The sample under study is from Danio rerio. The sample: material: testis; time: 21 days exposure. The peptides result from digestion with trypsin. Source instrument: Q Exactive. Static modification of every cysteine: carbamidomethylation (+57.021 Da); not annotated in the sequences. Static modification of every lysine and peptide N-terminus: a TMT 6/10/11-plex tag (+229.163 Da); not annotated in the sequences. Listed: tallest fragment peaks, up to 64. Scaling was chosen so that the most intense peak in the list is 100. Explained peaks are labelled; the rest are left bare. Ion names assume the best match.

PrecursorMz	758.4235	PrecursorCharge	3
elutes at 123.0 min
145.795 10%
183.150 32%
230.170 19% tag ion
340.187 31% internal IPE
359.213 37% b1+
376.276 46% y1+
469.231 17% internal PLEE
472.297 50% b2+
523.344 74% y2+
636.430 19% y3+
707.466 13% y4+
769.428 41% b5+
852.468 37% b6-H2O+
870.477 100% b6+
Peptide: EIPEATPLEEVEALFK (0.99)
Elemental formula: C99[13C]8H171N19[15N]2O32
Calculated mass: 2272.2608 Da
Explained intensity: 92%
Bonds covered: 8 of 15
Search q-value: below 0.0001
Taxon: Danio rerio
Order taken from the database: P3-A5, P7-E12